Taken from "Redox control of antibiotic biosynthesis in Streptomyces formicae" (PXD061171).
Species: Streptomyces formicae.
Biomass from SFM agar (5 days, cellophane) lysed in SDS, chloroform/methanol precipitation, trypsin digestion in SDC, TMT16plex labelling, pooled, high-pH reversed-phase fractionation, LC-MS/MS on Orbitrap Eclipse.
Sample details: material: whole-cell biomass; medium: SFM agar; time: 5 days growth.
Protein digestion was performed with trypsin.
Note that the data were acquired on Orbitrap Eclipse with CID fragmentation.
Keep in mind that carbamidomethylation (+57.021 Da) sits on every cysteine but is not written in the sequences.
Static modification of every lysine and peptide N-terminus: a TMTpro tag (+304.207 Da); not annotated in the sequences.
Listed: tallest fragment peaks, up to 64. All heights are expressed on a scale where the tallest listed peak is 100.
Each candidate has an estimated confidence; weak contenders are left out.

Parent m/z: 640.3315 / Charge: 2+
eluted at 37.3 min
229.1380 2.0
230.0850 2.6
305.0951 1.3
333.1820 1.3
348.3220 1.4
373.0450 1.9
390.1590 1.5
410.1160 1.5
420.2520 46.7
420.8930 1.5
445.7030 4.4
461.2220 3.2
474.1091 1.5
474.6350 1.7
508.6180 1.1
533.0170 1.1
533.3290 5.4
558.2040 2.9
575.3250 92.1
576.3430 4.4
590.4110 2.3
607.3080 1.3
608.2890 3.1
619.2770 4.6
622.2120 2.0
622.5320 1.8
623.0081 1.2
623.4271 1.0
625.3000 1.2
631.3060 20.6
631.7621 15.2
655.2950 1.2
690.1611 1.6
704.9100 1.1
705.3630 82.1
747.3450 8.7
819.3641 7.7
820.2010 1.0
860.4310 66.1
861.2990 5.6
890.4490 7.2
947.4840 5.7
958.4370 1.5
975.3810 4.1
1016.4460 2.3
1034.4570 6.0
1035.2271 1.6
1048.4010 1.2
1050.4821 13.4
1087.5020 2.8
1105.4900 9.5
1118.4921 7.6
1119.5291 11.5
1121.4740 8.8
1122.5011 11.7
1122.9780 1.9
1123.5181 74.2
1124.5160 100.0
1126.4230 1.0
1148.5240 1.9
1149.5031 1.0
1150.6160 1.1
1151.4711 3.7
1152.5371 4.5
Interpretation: DLGDNAGSAR (99%)
Modifications: only the fixed ones
Chemical formula: C45[13C]7H87N15[15N]2O20
Monoisotopic mass: 1278.6489 Da
Bonds covered: 5 of 9
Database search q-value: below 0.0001
Protein: Aminopeptidase N (KY5_7107c, A0A291QL00)
Residues: 246-255
Precursor neutral mass: 1278.648 Da
Residues the ladder does not order: G3-D4, N5-A6, S8-R10
Matched peaks: 333.18 is y3+, 747.35 is y8+, 860.43 is y9+, 420.25 is b1+, 533.33 is b2+, 705.36 is b4+, 890.45 is b6+, 947.48 is b7+, 229.14 is y2-NH3+, 1087.50 is b9-H2O+, 631.31 is p-H2O++